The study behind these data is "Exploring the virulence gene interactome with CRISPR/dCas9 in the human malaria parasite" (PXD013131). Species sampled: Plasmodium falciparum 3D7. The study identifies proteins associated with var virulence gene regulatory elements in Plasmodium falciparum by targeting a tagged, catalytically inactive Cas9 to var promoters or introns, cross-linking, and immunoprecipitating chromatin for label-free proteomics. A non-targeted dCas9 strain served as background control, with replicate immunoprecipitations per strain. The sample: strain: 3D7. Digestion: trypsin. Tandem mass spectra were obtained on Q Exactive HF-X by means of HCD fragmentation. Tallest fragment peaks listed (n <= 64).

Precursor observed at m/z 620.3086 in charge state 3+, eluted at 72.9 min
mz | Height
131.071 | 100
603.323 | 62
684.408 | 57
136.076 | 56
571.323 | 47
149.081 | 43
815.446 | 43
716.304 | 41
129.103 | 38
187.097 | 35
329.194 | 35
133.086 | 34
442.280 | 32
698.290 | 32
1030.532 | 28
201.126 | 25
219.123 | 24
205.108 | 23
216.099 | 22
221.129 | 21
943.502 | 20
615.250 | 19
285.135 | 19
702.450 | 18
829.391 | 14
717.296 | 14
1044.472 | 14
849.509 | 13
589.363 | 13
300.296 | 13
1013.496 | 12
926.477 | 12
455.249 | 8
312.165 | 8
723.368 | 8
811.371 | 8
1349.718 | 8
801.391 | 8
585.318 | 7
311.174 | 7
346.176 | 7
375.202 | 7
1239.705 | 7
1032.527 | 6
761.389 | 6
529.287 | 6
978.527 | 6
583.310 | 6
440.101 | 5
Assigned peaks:
mz,ion
684.408,y6+
571.323,y5+
815.446,y7+
716.304,b6+
329.194,y3+
442.280,y4+
698.290,b6-H2O+
1030.532,y9+
201.126,int. IS
216.099,int. NT
943.502,y8+
615.250,b5+
285.135,b2+
829.391,b7+
1044.472,b9+
1013.496,y9-NH3+
926.477,y8-NH3+
312.165,y3-NH3+
811.371,b7-H2O+
801.391,a7+
Peptide: HFNTDTISQMLEIGPR - almost certain, 99%
PTMs: none
Chemical formula: C80H127N23O26S
Bonds covered: 10 of 15
Protein: BRIX domain, putative (PF3D7_0819100, Q8IB26)
Position in protein: 258-273
Precursor neutral mass: 1857.904 Da